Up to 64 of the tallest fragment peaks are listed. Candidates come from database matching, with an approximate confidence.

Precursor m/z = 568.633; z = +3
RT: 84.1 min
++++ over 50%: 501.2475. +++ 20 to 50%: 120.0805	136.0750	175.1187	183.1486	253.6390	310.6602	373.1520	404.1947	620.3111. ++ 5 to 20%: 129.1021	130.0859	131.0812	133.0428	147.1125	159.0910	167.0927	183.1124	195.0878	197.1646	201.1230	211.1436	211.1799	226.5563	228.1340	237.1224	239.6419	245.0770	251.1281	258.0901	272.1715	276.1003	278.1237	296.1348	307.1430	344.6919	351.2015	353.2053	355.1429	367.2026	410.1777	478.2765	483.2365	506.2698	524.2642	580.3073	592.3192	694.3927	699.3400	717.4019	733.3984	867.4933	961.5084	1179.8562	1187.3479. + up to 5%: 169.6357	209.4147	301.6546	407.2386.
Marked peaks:
129.1021	y1-H2O
130.0859	y1-NH3
133.0428	imm C(cam)
147.1125	y1
167.0927	internal GH-CO
183.1486	a2
195.0878	internal GH
211.1436	b2
228.1340	internal NI
245.0770	internal DE
251.1281	y4^2
253.6390	b5^2
258.0901	internal PC(+57.02)
278.1237	internal TGH-H2O
296.1348	internal TGH
301.6546	b6-H2O^2
307.1430	y2
310.6602	b6^2
351.2015	b4-H2O
355.1429	internal PPC(+57.02)
367.2026	b7^2
404.1947	y3
410.1777	internal TGHN
478.2765	a5
483.2365	y4-H2O
501.2475	y4
506.2698	b5
592.3192	a6
620.3111	b6
733.3984	b7
961.5084	b9
Top hit: (+26.02)-IATGHNIIDELPPC(+57.02)K, 85%
Mods: an acetaldehyde adduct on the N-terminus and carbamidomethylation on C14 | Share of listed intensity explained: 62% | Backbone bonds with an ion: 9 of 14 | Organism: Homo sapiens | Precursor neutral mass: 1702.877 Da

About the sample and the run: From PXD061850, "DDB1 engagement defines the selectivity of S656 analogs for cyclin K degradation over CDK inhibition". The sample is from Homo sapiens. Conditions of this sample: strain: OCI-AML5; material: cells. The proteins had been digested by trypsin. Mass spectrometer Q Exactive HF, fragmentation HCD.